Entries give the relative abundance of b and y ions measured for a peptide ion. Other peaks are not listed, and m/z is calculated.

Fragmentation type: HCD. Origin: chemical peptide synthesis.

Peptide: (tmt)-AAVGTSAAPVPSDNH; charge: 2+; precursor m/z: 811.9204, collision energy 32
156.077 34 y1
270.120 16 y2
301.207 8 b1
372.244 11 b2
385.147 7 y3
471.313 18 b3
472.179 5 y4
528.334 5 b4
569.231 100 y5
629.382 9 b5
668.300 2 y6
716.414 14 b6
765.353 14 y7
787.451 36 b7
836.390 5 y8
858.488 86 b8
955.541 11 b9
1054.609 60 b10
1353.721 5 b13
1467.764 7 b14

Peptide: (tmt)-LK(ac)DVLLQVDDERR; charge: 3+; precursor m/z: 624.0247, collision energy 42
166.114 22 y2^2
175.119 38 y1
230.635 25 y3^2
257.184 5 b2^2
288.148 17 y4^2
314.697 13 b3^2
331.220 7 y2
343.254 11 b1
345.662 3 y5^2
364.231 2 b4^2
395.196 3 y6^2
459.225 2 y7^2
460.263 8 y3
477.315 1 b6^2
513.360 12 b2
515.767 4 y8^2
575.290 5 y4
621.844 8 y10^2
628.387 100 b3
679.357 2 y11^2
690.317 3 y5
727.455 54 b4
764.410 3 y12^2
840.539 31 b5
848.478 2 b12^2
917.444 1 y7
953.623 6 b6
1081.682 1 b7

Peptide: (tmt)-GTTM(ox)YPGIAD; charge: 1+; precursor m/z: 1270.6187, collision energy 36
205.082 6 y2
287.192 20 b1
388.239 44 b2
472.240 28 y5
489.287 100 b3
635.304 4 y6
636.322 70 b4
799.386 24 b5
953.460 7 b7
1066.544 6 b8

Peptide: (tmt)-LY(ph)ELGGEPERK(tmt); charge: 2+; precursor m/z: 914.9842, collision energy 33
343.254 37 b1
376.276 70 y1
501.283 3 y7^2
532.377 39 y2
557.825 9 y8^2
586.284 17 b2
622.346 3 y9^2
661.419 2 y3
715.327 38 b3
727.350 21 b10^2
743.861 10 y10^2
758.472 100 y4
828.411 35 b4
885.432 33 b5
887.515 8 y5
942.453 13 b6
944.536 15 y6
1001.558 26 y7
1071.496 63 b7
1114.642 19 y8
1243.684 8 y9
1297.591 10 b9
1453.693 12 b10
1486.714 10 y10

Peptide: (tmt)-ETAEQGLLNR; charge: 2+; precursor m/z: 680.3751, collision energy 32
175.119 59 y1
289.162 8 y2
359.213 58 b1
402.246 9 y3
460.260 23 b2
515.330 4 y4
531.298 30 b3
572.352 18 y5
660.340 74 b4
700.410 58 y6
788.399 33 b5
829.453 17 y7
845.420 100 b6
900.490 29 y8
958.504 79 b7
1001.537 69 y9
1071.588 29 b8
1185.631 36 b9

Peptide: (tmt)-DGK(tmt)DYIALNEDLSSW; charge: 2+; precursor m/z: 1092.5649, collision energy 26
205.097 3 y1
292.129 4 y2
345.197 100 b1
379.161 2 y3
492.245 1 y4
607.272 2 y5
611.348 6 b7^2
667.890 13 b8^2
724.911 9 b9^2
736.315 2 y6
759.477 3 b3
789.432 18 b10^2
846.946 73 b11^2
850.358 4 y7
874.503 25 b4
903.488 52 b12^2
947.004 49 b13^2
963.442 4 y8
990.520 34 b14^2
1034.479 3 y9
1037.567 3 b5
1150.651 9 b6
1221.688 5 b7
1310.626 3 y11
1334.772 4 b8
1839.933 3 y14

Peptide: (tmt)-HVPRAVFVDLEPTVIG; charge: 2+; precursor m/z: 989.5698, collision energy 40
189.123 3 y2
367.229 20 b1
466.298 19 b2
486.292 1 y5
568.351 6 b8^2
625.864 100 b9^2
682.406 18 b10^2
719.451 2 b4
746.927 42 b11^2
790.489 1 b5
795.454 8 b12^2
845.978 3 b13^2
889.557 2 b6
1036.625 3 b7
1135.694 3 b8
1250.721 44 b9
1363.805 6 b10
1492.847 15 b11
1512.842 1 y14

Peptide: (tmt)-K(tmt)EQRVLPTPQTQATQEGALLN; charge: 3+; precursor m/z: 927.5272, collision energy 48
133.061 100 y1
246.145 39 y2
294.218 3 b1^2
358.739 11 b2^2
422.768 5 b3^2
500.819 52 b4^2
550.353 25 b5^2
587.428 34 b1
606.895 54 b6^2
655.421 19 b7^2
705.945 88 b8^2
716.471 29 b2
754.472 8 b9^2
818.501 64 b10^2
844.529 9 b3
869.025 24 b11^2
933.054 33 b12^2
968.573 8 b13^2
1000.630 8 b4
1019.096 3 b14^2
1083.126 3 b15^2
1099.699 4 b5
1212.783 15 b6
1410.883 7 b8

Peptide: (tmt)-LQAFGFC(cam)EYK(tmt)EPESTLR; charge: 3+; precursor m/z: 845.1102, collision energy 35
175.119 56 y1
288.203 9 y2
343.254 60 b1
389.251 6 y3
471.313 64 b2
476.283 45 y4
542.350 48 b3
594.843 5 y8^2
605.325 2 y5
676.375 22 y9^2
689.418 30 b4
702.378 100 y6
740.896 5 y10^2
746.440 41 b5
820.911 6 y11^2
831.421 22 y7
851.955 21 b10^2
893.508 24 b6
916.476 35 b11^2
922.956 14 y13^2
965.003 3 b12^2
996.490 15 y14^2
1029.524 12 b13^2
1032.009 18 y15^2
1053.539 10 b7
1073.040 4 b14^2
1096.038 18 y16^2
1123.564 4 b15^2
1180.106 16 b16^2
1182.582 20 b8
1345.645 8 b9
1351.742 11 y9
1480.785 5 y10
1640.815 8 y11
1787.884 3 y12
1844.905 10 y13
1991.973 4 y14

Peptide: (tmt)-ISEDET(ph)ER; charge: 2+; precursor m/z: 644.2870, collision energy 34
175.119 85 y1
304.162 57 y2
343.254 28 b1
430.286 7 b2
559.329 17 b3
674.356 100 b4
803.398 22 b5

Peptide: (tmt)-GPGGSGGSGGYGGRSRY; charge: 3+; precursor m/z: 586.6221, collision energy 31
287.192 67 b1
425.214 17 y3
498.287 17 b4
585.319 17 b5
642.341 33 b6
667.326 33 b14^2
699.362 33 b7
736.337 100 y16^2
786.394 17 b8
900.437 50 b10

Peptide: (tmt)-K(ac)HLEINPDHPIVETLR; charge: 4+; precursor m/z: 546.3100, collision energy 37
175.119 18 y1
269.171 48 b2^2
288.203 4 y2
325.713 26 b3^2
389.251 17 y3
390.234 83 b4^2
400.276 30 b1
414.253 32 y7^2
446.776 21 b5^2
452.580 10 b9^3
482.782 14 y8^2
503.798 47 b6^2
518.293 27 y4
522.626 2 b11^3
537.335 89 b2
540.296 4 y9^2
552.324 4 b7^2
588.822 22 y10^2
609.838 27 b8^2
617.362 96 y5
645.844 10 y11^2
650.419 14 b3
678.367 11 b9^2
702.386 6 y12^2
730.446 39 y6
766.907 3 y13^2
779.461 30 b4
823.449 2 y14^2
827.499 100 y7
892.545 11 b5
964.557 13 y8
1006.588 15 b6
1176.637 9 y10
1218.668 13 b8

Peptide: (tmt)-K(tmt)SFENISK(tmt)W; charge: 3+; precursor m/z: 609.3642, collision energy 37
205.097 3 y1
294.218 7 b1^2
337.734 11 b2^2
411.268 14 b3^2
475.789 55 b4^2
532.811 100 b5^2
562.355 24 y2
587.428 9 b1
589.353 29 b6^2
632.869 22 b7^2
649.387 77 y3
674.460 4 b2
762.471 18 y4
821.529 5 b3
876.514 21 y5
950.571 10 b4
1005.557 12 y6
1064.614 25 b5
1152.625 5 y7
1177.698 10 b6
1239.657 14 y8
1264.730 9 b7

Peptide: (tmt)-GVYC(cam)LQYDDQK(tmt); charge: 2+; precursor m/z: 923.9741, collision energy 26
287.192 7 b1
376.276 24 y1
386.260 26 b2
504.334 100 y2
549.323 16 b3
619.361 45 y3
709.354 20 b4
734.388 12 y4
822.438 17 b5
897.452 22 y5
950.497 23 b6
1025.510 14 y6
1113.560 9 b7
1138.594 12 y7
1228.587 42 b8
1298.625 11 y8
1343.614 77 b9
1461.688 26 y9
1471.672 8 b10
1560.757 4 y10